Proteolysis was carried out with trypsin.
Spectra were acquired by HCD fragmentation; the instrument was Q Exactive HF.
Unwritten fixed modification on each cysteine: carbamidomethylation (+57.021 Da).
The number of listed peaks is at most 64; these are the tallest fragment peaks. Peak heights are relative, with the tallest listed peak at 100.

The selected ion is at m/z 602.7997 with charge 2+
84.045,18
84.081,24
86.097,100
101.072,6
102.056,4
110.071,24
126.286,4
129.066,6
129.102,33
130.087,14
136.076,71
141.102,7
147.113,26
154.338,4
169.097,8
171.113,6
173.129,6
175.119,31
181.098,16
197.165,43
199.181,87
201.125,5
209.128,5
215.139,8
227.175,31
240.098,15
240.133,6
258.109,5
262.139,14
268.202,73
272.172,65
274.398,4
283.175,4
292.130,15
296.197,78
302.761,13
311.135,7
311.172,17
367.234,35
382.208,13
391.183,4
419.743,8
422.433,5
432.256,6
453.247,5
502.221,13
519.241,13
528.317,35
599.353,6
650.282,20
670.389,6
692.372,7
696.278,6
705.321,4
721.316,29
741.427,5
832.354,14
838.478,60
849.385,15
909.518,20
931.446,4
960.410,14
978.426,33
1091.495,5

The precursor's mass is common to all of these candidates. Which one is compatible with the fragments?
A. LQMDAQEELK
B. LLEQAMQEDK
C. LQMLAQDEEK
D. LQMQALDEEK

Answer: B (LLEQAMQEDK). How many b and y ions does each candidate match? 2 for A, 10 for B, 2 for C and 2 for D.

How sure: near certain, 99%
Peak assignments: 86.097 imm. L/I; 199.181 a2; 129.102 y1-H2O; 978.426 y8; 227.175 b2; 721.316 y6; 147.113 y1; 84.081 imm. K-NH3; 650.282 y5; 84.045 imm. E-H2O; 849.385 y7; 960.410 y8-H2O; 262.139 y2; 130.087 y1-NH3; 832.354 y7-NH3; 502.221 y4-NH3; 519.241 y4; 101.072 imm. Q; 1091.495 y9; 391.183 y3; 102.056 imm. E